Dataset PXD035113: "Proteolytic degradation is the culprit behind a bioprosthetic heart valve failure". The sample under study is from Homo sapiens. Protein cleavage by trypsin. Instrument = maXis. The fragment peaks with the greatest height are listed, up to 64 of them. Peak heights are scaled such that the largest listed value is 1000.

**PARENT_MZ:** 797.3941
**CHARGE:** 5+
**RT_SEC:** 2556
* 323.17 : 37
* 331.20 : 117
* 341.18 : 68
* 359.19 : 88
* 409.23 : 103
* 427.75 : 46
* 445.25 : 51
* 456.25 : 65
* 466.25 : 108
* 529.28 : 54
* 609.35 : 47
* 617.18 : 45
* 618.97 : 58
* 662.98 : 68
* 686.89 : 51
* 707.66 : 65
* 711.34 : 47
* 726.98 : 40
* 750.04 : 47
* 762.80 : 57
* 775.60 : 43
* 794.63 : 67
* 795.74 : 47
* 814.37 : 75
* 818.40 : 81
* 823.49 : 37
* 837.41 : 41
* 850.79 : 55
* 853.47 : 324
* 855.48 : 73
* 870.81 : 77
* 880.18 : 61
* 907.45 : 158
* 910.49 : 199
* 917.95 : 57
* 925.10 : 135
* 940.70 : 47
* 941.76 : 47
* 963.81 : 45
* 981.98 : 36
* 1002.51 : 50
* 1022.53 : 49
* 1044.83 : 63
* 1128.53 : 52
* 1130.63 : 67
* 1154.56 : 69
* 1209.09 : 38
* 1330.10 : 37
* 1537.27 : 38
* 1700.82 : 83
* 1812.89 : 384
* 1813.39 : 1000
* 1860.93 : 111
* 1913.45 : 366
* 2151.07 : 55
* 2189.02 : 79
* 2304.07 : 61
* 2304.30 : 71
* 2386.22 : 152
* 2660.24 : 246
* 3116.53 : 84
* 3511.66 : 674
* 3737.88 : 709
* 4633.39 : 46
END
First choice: unknown
Neutral mass: 3981.934 Da